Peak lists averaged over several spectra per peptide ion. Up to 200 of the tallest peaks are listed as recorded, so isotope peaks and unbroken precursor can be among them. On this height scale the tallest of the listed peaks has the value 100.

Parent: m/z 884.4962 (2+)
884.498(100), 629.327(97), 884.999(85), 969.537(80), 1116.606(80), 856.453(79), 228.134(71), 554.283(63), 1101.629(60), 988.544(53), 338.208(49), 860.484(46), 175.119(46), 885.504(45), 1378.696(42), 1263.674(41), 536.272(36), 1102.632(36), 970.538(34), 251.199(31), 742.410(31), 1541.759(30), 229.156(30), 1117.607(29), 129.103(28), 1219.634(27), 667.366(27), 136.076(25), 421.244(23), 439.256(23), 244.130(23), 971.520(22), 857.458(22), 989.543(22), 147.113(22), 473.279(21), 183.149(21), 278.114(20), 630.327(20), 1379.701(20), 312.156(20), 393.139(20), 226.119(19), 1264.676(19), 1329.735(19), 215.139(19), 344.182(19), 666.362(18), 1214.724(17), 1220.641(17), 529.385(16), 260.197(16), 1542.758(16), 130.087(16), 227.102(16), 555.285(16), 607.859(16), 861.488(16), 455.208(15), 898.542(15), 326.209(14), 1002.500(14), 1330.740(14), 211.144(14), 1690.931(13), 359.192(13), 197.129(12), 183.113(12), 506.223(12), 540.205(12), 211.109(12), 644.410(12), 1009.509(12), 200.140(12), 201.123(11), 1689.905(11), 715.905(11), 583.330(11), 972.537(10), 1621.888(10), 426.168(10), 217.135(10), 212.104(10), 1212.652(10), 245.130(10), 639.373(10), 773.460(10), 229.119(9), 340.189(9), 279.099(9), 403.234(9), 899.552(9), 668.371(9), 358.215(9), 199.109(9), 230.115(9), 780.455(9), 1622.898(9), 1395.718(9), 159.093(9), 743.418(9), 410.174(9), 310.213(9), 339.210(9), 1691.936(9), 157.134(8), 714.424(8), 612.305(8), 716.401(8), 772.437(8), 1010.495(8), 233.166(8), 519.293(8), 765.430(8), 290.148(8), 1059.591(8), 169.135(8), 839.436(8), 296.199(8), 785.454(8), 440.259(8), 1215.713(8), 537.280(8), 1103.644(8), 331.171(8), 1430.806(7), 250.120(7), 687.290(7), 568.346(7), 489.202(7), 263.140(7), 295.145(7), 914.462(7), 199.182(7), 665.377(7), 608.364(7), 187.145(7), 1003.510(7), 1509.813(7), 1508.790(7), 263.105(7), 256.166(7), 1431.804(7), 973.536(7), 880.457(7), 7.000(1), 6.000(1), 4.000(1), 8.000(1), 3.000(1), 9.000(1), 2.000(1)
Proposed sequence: Q(pyro)ILTDIIQSEDRILK 99%
Elemental formula: C78H134N20O26; Residues the ladder does not order: Q1-I2
Annotation: 884.498 precursor^2, 884.999 precursor^2 iso1, 554.283 b(5), 1101.629 y(9), 988.544 y(8), 338.208 b(3), 860.484 y(7), 885.504 precursor^2 iso2, 1378.696 b(12)-NH3, 536.272 b(5)-H2O, 1102.632 y(9) iso1, 129.103 y(1)-H2O, 667.366 b(6), 421.244 b(4)-H2O, 439.256 b(4), 971.520 y(8)-NH3, 989.543 y(8) iso1, 147.113 y(1), 1379.701 b(12)-NH3 iso1, 1329.735 y(11), 1214.724 y(10), 529.385 y(4), 260.197 y(2), 130.087 y(1)-NH3, 555.285 b(5) iso1, 607.859 y(10)^2, 861.488 y(7) iso1, 1330.740 y(11) iso1, 197.129 a(2), 644.410 y(5), 715.905 y(12)^2, 972.537 y(8)-NH3 iso1, 1621.888 b(14), 639.373 a(6), 773.460 y(6), 668.371 b(6) iso1, 780.455 b(7), 1622.898 b(14) iso1, 1395.718 b(12), 310.213 a(3), 339.210 b(3) iso1, 716.401 y(12)^2 iso1, 772.437 y(13)^2, 440.259 b(4) iso1, 1215.713 y(10) iso1, 537.280 b(5)-H2O iso1, 1103.644 y(9) iso2, 1430.806 y(12), 665.377 y(11)^2, 608.364 y(10)^2 iso1, 1509.813 b(13) iso1, 1508.790 b(13), 1431.804 y(12) iso1, 973.536 y(8)-NH3 iso2

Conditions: The specimen is from Escherichia coli. The spectra were recorded with HCD fragmentation.